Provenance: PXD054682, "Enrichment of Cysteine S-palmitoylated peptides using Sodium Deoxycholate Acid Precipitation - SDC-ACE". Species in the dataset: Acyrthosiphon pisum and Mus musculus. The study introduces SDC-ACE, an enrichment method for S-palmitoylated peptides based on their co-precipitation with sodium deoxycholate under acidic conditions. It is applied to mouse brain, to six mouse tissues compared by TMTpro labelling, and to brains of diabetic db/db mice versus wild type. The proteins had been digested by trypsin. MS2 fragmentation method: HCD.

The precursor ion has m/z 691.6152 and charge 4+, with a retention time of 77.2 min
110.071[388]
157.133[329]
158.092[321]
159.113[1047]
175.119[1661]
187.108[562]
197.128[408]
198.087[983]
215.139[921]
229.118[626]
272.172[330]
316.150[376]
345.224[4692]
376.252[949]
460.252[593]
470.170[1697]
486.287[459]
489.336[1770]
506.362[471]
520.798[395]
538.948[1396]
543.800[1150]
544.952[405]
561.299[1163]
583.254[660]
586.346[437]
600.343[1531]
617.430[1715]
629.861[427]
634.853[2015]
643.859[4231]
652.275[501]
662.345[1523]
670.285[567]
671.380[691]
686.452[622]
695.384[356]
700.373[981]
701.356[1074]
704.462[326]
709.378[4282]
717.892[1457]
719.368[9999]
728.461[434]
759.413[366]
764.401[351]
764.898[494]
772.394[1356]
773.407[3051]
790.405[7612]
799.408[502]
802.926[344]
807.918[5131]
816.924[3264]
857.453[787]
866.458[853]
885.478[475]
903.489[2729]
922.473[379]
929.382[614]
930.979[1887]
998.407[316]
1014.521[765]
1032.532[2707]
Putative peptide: ALK[+304.2071]PPC[+57.0215]DLSMQSVEIAGTTDGIR, 0.99
Modifications: a TMTpro tag on K3 and carbamidomethylation on C6
Elemental formula: C111[13C]7H200N30[15N]2O39S2
Matched intensity: 83%
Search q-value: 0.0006
Protein: Long-chain-fatty-acid--CoA ligase 1 (Acsl1, P41216)
Species: Mus musculus
Labelled peaks: 175.12 [y1 +R], 345.22 [y3 +GI], 460.25 [y4 +D], 561.30 [y5 +T], 662.35 [y6 +T], 719.37 [y7 +G], 790.41 [y8 +A], 903.49 [y9 +I], 1032.53 [y10 +E], 617.43 [b3 +ALK[+304.2071]], 486.29 [b6^2 +PPC[+57.0215]], 543.80 [b7^2 +D], 600.34 [b8^2 +L], 643.86 [b9^2 +S], 709.38 [b10^2 +M], 773.41 [b11^2 +Q], 816.92 [b12^2 +S], 866.46 [b13^2 +V], 930.98 [b14^2 +E], 158.09 [y1-NH3], 701.36 [y7-H2O], 772.39 [y8-H2O], 885.48 [y9-H2O], 1014.52 [y10-H2O], 634.85 [b9-H2O^2], 700.37 [b10-H2O^2], 764.40 [b11-H2O^2], 764.90 [b11-NH3^2], 807.92 [b12-H2O^2], 857.45 [b13-H2O^2], 922.47 [b14-NH3^2], 157.13 [a2], 159.11 [int SV-CO], 187.11 [int SV], 229.12 [int DL], 316.15 [int DLS], 470.17 [int PPC[+57.0215]D], 583.25 [int PPC[+57.0215]DL], 670.29 [int PPC[+57.0215]DLS]